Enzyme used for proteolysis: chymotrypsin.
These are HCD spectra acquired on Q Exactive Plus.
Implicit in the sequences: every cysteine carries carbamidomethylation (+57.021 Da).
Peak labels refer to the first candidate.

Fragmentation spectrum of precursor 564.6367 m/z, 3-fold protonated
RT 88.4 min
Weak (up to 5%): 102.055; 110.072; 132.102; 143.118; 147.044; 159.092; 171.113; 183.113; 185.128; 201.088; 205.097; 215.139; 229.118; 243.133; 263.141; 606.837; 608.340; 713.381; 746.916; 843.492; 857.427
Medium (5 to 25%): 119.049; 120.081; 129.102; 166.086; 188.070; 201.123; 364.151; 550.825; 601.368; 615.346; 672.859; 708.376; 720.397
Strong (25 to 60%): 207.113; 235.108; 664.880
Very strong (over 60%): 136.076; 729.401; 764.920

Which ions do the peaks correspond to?
  132.102 y1 +L
  601.368 y5
  843.492 y7 +IE
  550.825 y9^2+ +TR
  615.346 y10^2+ +E
  664.880 y11^2+ +V
  729.401 y12^2+ +E
  764.920 y13^2+ +A
  235.108 b2 +YA
  364.151 b3 +E
  243.133 y2-H2O
  713.381 y6-NH3
  606.837 y10-NH3^2+
  720.397 y12-H2O^2+
  207.113 a2
  185.128 int. AL
  201.088 int. AE
  201.123 int. EV-CO
  229.118 int. EV
  102.055 imm. E
  136.076 imm. Y

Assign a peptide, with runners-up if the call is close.
YAEVETRIEALREL
Est. probability: 0.99
Runners-up: none found

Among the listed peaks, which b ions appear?
b2 and b3.

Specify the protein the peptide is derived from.
Exocyst complex component 2 (EXOC2, Q96KP1), residues 325 to 338.